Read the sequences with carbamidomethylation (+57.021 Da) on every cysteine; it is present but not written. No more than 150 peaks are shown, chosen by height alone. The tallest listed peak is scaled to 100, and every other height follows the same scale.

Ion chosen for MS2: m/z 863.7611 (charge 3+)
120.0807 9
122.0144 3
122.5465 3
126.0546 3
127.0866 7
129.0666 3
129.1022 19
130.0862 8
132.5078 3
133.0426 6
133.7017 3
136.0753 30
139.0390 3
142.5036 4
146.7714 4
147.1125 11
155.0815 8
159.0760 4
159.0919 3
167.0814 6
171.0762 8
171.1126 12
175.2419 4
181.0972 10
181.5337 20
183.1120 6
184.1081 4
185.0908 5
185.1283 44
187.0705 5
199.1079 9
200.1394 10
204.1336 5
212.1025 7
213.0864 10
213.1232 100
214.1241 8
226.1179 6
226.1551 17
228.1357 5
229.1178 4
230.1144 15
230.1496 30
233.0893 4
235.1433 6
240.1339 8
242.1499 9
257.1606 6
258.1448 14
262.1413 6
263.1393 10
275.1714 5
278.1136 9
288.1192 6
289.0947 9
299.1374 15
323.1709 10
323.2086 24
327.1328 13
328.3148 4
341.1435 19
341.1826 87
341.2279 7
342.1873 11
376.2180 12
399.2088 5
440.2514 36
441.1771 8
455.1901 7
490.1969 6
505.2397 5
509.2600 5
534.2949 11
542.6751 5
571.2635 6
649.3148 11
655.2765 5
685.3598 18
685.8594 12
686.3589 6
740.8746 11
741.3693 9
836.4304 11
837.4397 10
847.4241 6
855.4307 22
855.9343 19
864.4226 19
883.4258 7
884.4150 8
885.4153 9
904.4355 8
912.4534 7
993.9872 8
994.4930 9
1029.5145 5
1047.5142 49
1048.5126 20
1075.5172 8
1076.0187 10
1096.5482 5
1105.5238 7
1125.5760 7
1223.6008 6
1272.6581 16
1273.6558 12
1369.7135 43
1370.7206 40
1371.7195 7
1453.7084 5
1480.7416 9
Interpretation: [+27.9949]-AIQVYYNPDQPPKPGMIDSATQK - 85%; or something unlisted - 15%
PTMs: formylation on the N-terminus | Elemental formula: C115H177N29O37S | Monoisotopic mass: 2588.2581 Da | Mass error: +1.3 ppm | Matched intensity: 75% | Bond coverage: 14 of 22 | Source protein: Fibrinogen gamma chain (Fgg, Q8VCM7) | Protein positions: 88-110 | Precursor neutral mass: 2588.261 Da
Identified fragments: 147.1125 y1 | 275.1714 y2 | 376.2180 y3 | 534.2949 y5 | 649.3148 y6 | 1047.5142 y10 | 1272.6581 y12 | 1369.7135 y13 | 685.3598 y13^2 | 855.4307 y16^2 | 912.4534 y17^2 | 993.9872 y18^2 | 1075.5172 y19^2 | 213.1232 b2 | 341.1826 b3 | 440.2514 b4 | 129.1022 y1-18 | 130.0862 y1-17 | 257.1606 y2-18 | 258.1448 y2-17 | 1029.5145 y10-18 | 1480.7416 y14-17 | 740.8746 y14-17^2 | 323.1709 b3-18 | 185.1283 a2 | 127.0866 int PG-28 | 155.0815 int PG | 159.0760 int SA | 184.1081 int NP-28 | 185.0908 int PD-28 | 200.1394 int QV-28 | 212.1025 int NP | 213.0864 int PD | 226.1179 int QP | 226.1551 int PK | 228.1357 int QV | 229.1178 int ID | 230.1144 int TQ | 235.1433 int VY-28 | 242.1499 int IQ | 263.1393 int VY | 278.1136 int YN | 299.1374 int YY-28 | 323.2086 int PPK | 327.1328 int YY | 341.1435 int PDQ | 399.2088 int PGMI | 441.1771 int YYN | 455.1901 int NPDQ | 490.1969 int YNPD | 136.0753 imm Y | 214.1241 b2 isotope | 342.1873 b3 isotope | 685.8594 y13^2 isotope | 686.3589 y13^2 2nd isotope | 741.3693 y14-17^2 isotope | 855.9343 y16^2 isotope | 994.4930 y18^2 isotope | 1048.5126 y10 isotope | 1076.0187 y19^2 isotope | 1273.6558 y12 isotope | 1370.7206 y13 isotope | 1371.7195 y13 2nd isotope

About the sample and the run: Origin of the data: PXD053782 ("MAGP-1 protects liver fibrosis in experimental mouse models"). Organism of origin: Mus musculus. The sample: material: liver extracellular matrix scaffold; genotype: wild type (Mfap2+/+ littermate); treatment: carbon tetrachloride (CCl4) injection; time: 8 weeks of CCl4; extract: decellularized insoluble matrix, in-solution digest. Proteins were proteolysed with trypsin. Fragmentation was carried out by HCD, with LTQ Orbitrap Elite as the instrument.